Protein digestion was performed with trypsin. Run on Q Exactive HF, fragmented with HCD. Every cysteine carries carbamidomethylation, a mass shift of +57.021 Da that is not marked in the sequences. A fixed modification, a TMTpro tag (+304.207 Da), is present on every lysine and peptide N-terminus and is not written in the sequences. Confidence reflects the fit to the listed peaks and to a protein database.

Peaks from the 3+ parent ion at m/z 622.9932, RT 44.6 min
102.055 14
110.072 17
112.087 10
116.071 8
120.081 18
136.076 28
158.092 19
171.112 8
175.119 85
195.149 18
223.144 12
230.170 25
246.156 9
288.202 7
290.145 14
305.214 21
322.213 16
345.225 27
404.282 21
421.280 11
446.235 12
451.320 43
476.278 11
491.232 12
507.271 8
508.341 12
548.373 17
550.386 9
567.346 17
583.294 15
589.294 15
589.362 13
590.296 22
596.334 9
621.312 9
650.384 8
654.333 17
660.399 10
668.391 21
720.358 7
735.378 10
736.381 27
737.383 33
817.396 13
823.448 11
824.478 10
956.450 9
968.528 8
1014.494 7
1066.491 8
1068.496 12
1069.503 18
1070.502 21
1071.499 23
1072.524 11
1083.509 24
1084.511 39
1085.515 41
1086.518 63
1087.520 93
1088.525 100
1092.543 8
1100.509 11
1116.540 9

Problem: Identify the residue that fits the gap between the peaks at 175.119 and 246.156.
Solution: Gap: 71.037 | Match: alanine (A) | Residue mass: 71.037

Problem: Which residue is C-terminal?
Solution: That is arginine (R).

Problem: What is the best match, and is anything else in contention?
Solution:
1. VYTVGPEYAHAEAR	confident

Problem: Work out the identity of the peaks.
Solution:
175.119: y1+
246.156: y2+
446.235: y4+
583.294: y5+
654.333: y6+
817.396: y7+
1100.509: y10+
404.282: b1+
567.346: b2+
668.391: b3+
824.478: b5+
158.092: y1-NH3+
650.384: b3-H2O+
102.055: immonium E
110.072: immonium H
112.087: immonium R-NH3
136.076: immonium Y
305.214: whole tag

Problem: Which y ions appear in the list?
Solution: y1, y2, y4, y5, y6, y7 and y10.

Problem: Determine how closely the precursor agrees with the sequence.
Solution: The m/z should be 622.9938 in theory, so the error is -1.0 ppm.

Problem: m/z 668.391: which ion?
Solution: m/z 668.391 is assigned as b3+, that is, the first 3 residues (VYT), charge 1+.

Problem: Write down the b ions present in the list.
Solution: b1, b2, b3 and b5.